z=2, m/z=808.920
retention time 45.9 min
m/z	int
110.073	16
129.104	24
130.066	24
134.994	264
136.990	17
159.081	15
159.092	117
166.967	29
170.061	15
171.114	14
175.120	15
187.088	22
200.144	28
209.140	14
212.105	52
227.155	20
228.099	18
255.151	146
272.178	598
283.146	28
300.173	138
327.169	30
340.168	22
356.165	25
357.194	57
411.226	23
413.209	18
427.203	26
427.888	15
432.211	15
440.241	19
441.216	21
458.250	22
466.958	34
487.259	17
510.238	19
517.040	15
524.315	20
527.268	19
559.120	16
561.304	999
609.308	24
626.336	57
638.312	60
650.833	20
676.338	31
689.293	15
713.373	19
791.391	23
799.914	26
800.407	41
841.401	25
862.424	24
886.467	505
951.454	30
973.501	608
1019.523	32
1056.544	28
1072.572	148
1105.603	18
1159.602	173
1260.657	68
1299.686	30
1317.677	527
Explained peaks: y1 +R 175.12, y5 561.30, y6 +D 676.34, y8 +PL 886.47, y9 +S 973.50, y9²⁺ 487.26, y10 +V 1072.57, y11 +S 1159.60, y12 +T 1260.66, y13 +G 1317.68, b2 +WI 300.17, b3 +G 357.19, b4 +T 458.25, b10 1056.54, y13-NH3²⁺ 650.83, b5-H2O 527.27, b6-H2O 626.34, b7-H2O 713.37, a2 272.18, precursor-H2O²⁺ 799.91, precursor-NH3²⁺ 800.41, int IG 171.11, int SPLD 413.21, immonium W 159.09
Potential peptides:
* WIGTSVSPLDPSTTR (99%)
Modified residues: none
Elemental formula: C71H113N19O24
Protein match: Sialic acid-binding Ig-like lectin 9 (SIGLEC9, Q9Y336)
Residues whose order the peaks leave open: W1-I2, P8-L9, P11-T14

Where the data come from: Biological source: Homo sapiens. Dissociation method: HCD.